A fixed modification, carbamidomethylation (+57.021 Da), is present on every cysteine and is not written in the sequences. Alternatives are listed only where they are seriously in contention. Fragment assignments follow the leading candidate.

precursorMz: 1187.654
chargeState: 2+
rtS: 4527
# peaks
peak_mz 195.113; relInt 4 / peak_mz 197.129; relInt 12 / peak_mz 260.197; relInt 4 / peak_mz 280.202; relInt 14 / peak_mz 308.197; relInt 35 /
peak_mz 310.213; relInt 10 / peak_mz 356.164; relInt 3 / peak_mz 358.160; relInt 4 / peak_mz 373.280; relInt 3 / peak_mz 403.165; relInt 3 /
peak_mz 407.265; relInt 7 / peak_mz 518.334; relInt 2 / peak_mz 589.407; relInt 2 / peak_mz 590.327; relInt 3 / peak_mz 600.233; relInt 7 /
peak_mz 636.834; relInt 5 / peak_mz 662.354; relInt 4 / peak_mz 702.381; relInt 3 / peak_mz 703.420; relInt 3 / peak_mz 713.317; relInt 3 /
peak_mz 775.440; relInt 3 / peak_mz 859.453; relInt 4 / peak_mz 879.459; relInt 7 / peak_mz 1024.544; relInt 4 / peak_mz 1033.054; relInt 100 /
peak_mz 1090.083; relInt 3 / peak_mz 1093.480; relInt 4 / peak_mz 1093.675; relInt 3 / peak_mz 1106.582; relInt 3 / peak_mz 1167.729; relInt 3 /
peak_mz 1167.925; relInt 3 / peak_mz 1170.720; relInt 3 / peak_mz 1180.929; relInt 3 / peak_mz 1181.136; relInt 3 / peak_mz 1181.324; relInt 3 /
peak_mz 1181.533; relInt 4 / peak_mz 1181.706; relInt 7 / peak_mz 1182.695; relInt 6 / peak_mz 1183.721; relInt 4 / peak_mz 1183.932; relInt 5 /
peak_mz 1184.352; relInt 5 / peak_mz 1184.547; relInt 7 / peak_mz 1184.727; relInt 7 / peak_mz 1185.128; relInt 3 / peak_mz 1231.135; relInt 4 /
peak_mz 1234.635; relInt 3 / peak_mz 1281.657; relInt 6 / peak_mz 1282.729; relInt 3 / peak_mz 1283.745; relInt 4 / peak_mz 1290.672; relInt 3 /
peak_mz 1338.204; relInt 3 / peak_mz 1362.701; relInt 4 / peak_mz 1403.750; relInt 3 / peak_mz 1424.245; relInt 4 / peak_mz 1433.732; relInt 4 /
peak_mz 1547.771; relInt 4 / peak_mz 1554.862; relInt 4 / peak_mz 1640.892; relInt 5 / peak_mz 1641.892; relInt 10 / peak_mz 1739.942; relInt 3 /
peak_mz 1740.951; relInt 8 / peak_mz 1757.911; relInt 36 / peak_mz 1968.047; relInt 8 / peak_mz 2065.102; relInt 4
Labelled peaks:
y2	260.20
y3	373.28
y5	662.35
y6	775.44
y9	1106.58
y10	1234.64
y11	1362.70
y12	1433.73
y13	1547.77
y15	1757.91
y15++	879.46
y17	1968.05
y18	2065.10
y18++	1033.05
b2	197.13
b3	310.21
b4	407.27
y18-NH3++	1024.54
internal PP	195.11
internal IPP	308.20
internal ELC	403.17
internal PPLPL	518.33
Possible peptides:
1) (+26.02)-LGIPPLPLNAQQTTELCELLK (85%)
PTMs: an acetaldehyde adduct on the N-terminus; Calculated mass: 2373.2978 Da; Intensity explained: 58%; Protein: Aconitate hydratase B (acnB, P74582); Location: 15-35; Organism: Synechocystis sp.; Measured neutral mass: 2373.293 Da; Order taken from the database: L1-G2, P5-L6, P7-L8, T13-E15, C17-E18, L20-K21

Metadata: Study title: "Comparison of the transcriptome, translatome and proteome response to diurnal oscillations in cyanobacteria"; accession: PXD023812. The sample analysed here came from Synechocystis sp. PCC 6803 substr. GT-I. Recorded for this sample: strain: PCC 6803 substrain GT-I; material: cells; medium: BG-11; setting: turbidostat photobioreactor, artificial day-night light regime, 7% CO2. Enzymatic digestion was performed using trypsin. Fragmentation: HCD; instrument: Q Exactive HF.